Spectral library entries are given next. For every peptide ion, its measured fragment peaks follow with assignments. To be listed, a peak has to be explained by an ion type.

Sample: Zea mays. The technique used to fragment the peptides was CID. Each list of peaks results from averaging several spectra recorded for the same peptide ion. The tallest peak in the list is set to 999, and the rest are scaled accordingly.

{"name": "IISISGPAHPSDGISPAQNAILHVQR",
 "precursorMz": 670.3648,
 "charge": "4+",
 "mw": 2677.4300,
 "peak_list": [[314.200,176,"b3"],[402.239,212,"y3"],[411.194,169,"internal-PAQN"],[482.229,138,"internal-PAQNA"],[531.286,279,"y9-17^2"],[539.297,654,"y4"],[615.336,164,"y11-17^2"],[615.831,187,"y11-17^2 isotope"],[623.845,587,"y11^2"],[652.379,999,"y5"],[667.360,284,"y12^2"],[703.365,683,"y20^3"],[751.378,301,"y22^3"],[752.403,250,"y14^2"],[765.461,814,"y6"],[789.076,116,"y23^3"],[818.085,523,"y24^3"],[836.499,571,"y7"],[901.964,385,"y17^2"],[950.541,742,"y8"],[1078.596,321,"y9"],[1149.637,192,"y10"],[1246.689,200,"y11"]]}
Probability: 0.99